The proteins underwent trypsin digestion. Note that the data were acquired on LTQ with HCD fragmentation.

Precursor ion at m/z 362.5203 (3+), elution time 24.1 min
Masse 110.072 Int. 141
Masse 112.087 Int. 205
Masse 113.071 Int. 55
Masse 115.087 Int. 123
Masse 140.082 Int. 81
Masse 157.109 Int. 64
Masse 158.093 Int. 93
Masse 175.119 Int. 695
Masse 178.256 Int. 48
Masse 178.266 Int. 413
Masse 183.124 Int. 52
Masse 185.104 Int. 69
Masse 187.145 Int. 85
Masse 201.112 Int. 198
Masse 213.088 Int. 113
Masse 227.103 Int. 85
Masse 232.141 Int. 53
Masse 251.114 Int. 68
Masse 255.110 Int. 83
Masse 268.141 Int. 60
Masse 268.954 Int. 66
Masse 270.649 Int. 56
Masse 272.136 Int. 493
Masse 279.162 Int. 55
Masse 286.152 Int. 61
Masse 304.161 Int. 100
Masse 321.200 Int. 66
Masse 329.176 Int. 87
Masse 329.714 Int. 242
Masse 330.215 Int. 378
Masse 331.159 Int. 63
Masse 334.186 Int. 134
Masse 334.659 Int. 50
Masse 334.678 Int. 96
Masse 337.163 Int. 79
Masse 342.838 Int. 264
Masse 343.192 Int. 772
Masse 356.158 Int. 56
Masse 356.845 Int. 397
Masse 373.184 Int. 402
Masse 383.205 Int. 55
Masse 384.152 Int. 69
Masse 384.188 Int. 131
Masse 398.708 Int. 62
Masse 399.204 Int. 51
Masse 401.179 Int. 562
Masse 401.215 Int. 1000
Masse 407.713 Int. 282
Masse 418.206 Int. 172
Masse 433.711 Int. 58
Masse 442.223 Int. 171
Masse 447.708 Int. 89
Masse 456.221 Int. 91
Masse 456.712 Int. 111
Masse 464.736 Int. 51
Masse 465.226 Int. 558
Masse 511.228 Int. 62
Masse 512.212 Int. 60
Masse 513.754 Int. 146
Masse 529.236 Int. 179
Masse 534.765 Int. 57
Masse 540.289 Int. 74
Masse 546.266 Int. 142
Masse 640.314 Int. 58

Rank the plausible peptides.
RDEQRPER 0.99

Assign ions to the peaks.
| m/z | ion |
|---|---|
| 401.215 | y3 |
| 343.192 | y5^2+ |
| 175.119 | y1 |
| 401.179 | b3 |
| 465.226 | y7^2+ |
| 272.136 | b2 |
| 373.184 | a3 |
| 356.845 | parent-17^3+ |
| 407.713 | y6^2+ |
| 112.087 | immonium R-17 |
| 201.112 | y3^2+ |
| 529.236 | b4 |
| 334.186 | y5-18^2+ |
| 384.188 | y3-17 |
| 456.712 | y7-17^2+ |
| 304.161 | y2 |
| 334.678 | y5-17^2+ |
| 158.093 | y1-17 |
| 456.221 | b7^2+ |
| 447.708 | b7-17^2+ |
| 227.103 | internal-PE |
| 255.110 | b2-17 |
| 540.289 | y4-17 |
| 384.152 | b3-17 |
| 157.109 | y1-18 |
| 511.228 | b4-18 |
| 398.708 | y6-18^2+ |
| 286.152 | y2-18 |
| 512.212 | b4-17 |
| 270.649 | y4-17^2+ |
| 383.205 | y3-18 |
| 279.162 | y4^2+ |
| 399.204 | y6-17^2+ |
| 334.659 | b5-17^2+ |